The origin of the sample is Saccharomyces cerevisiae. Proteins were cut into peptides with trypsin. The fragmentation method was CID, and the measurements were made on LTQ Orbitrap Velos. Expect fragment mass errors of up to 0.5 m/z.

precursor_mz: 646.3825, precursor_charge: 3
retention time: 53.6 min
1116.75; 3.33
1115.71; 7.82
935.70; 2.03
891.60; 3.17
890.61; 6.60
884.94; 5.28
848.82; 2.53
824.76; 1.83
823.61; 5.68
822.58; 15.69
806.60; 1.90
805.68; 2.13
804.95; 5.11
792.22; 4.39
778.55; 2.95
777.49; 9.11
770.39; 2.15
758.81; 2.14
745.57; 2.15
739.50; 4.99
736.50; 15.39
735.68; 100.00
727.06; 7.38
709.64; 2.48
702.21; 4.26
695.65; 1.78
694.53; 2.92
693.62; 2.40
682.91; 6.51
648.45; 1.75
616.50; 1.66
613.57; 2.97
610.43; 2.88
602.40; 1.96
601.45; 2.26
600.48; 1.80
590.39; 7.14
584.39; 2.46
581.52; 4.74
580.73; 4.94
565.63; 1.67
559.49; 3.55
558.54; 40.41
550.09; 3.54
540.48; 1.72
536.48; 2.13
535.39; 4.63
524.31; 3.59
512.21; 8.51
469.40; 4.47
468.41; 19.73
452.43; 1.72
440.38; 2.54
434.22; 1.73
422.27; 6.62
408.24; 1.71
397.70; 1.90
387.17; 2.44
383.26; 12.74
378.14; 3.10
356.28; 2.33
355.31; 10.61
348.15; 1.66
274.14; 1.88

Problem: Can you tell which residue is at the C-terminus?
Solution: K = lysine.

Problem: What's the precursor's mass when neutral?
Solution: The expression (m/z − 1.00728) × 3 evaluates to 1936.126 Da.

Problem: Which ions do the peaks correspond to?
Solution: y4+ 422.27, y5+ +L 535.39, y6+ +L 648.45, y7+ +E 777.49, y8+ +L 890.61, y10+ +PQ 1115.71, y10++ 558.54, y13++ +PEQ 735.68, y14++ +L 792.22, b3+ +IKI 355.31, b4+ +L 468.41, b6+ +PE 694.53, b7+ +Q 822.58, b12++ 702.21, a4+ 440.38, b3+ 13C 356.28, b4+ 13C 469.40, y5+ 13C 536.48, y7+ 13C 778.55, b7+ 13C 823.61, y8+ 13C 891.60, y10+ 13C 1116.75

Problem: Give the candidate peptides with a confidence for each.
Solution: IKILPEQPQLELLSTSK
Chance of being right: 99%
Lower-ranked matches: -

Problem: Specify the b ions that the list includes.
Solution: b3, b4, b6, b7 and b12.

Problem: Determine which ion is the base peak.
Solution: m/z 735.68 is due to y13++, that is, the last 13 residues (PEQPQLELLSTSK), charge 2+.